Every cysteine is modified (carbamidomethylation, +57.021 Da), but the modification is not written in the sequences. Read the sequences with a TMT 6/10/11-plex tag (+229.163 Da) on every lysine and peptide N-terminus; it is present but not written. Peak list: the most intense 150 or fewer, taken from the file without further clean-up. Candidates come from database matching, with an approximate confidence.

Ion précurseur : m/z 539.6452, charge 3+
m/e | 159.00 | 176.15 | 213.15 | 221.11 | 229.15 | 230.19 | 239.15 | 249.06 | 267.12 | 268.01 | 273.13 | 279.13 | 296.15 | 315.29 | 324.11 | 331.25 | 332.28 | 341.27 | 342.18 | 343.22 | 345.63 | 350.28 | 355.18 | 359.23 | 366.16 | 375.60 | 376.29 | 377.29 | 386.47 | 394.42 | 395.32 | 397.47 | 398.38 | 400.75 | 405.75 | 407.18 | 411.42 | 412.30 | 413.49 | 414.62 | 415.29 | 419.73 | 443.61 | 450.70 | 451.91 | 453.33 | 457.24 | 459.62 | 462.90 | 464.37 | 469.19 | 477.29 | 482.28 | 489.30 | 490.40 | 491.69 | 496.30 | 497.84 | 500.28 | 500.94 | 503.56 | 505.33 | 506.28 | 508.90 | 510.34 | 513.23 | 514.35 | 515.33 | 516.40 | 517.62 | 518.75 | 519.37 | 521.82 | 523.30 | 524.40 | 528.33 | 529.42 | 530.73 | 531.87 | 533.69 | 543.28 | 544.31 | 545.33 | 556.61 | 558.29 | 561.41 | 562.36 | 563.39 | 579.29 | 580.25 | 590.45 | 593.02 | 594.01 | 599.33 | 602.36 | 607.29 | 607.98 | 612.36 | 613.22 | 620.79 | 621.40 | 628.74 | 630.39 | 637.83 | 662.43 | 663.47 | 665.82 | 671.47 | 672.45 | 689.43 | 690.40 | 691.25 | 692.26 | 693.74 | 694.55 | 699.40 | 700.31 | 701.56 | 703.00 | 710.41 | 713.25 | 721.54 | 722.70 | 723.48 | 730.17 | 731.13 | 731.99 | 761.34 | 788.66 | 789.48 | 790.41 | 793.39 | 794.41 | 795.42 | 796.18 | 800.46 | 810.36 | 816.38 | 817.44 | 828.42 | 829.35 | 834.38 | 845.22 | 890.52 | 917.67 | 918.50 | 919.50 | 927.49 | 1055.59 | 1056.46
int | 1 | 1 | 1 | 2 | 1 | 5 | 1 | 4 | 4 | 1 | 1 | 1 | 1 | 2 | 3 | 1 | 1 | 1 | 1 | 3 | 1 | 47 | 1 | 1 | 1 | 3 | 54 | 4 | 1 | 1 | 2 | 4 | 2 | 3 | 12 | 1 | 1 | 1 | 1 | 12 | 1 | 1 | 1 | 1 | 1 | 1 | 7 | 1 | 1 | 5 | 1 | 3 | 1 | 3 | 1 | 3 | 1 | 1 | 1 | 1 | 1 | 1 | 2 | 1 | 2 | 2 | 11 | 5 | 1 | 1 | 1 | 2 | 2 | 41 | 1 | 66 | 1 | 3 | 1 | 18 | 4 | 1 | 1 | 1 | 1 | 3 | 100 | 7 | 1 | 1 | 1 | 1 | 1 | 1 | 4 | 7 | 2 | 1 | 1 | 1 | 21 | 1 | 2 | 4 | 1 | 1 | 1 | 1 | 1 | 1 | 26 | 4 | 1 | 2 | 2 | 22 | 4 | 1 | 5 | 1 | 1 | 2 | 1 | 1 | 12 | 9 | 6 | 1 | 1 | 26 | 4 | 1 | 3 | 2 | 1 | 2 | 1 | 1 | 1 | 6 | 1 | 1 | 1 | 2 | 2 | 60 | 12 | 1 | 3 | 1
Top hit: LAQ(deam)FVEHWK
Estimated probability: 90%
Elemental formula: C72[13C]8H119N15[15N]2O18
Calculated monoisotopic mass: 1615.9128 Da
Mass error: +0.6 ppm
Backbone bonds with an ion: 8 of 8
Neutral mass: 1615.914 Da
Residues whose order the peaks leave open: none
Fragment assignments: 376.29 -> y1 | 562.36 -> y2 | 699.40 -> y3 | 350.28 -> y3^2 | 828.42 -> y4 | 414.62 -> y4^2 | 464.37 -> y5^2 | 602.36 -> y7^2 | 637.83 -> y8^2 | 343.22 -> b1 | 543.28 -> b3 | 690.40 -> b4 | 789.48 -> b5 | 918.50 -> b6 | 1055.59 -> b7 | 528.33 -> b7^2 | 621.40 -> b8^2 | 405.75 -> y4-H2O^2 | 533.69 -> precursor-H2O^3 | 377.29 -> y1 M+1 | 544.31 -> b3 M+1 | 563.39 -> y2 M+1 | 691.25 -> b4 M+1 | 700.31 -> y3 M+1 | 790.41 -> b5 M+1 | 829.35 -> y4 M+1 | 919.50 -> b6 M+1 | 1056.46 -> b7 M+1

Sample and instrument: The sample originates from Homo sapiens. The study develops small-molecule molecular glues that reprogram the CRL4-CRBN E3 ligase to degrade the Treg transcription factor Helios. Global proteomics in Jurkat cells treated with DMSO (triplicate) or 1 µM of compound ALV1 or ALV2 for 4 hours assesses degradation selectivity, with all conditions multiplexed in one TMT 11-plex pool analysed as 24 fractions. Recorded for this sample: run type: fraction series; strain: Jurkat; material: cells; health: T-cell acute lymphoblastic leukemia cell line; time: 4 hours; tmt channels: vehicle (DMSO) x3, ALV1 1 µM, ALV2 1 µM; fraction: 5. The digesting enzyme was trypsin. Recorded with CID fragmentation (instrument: Orbitrap Fusion Lumos). Fragments were measured at unit resolution, so match them within 0.5 m/z.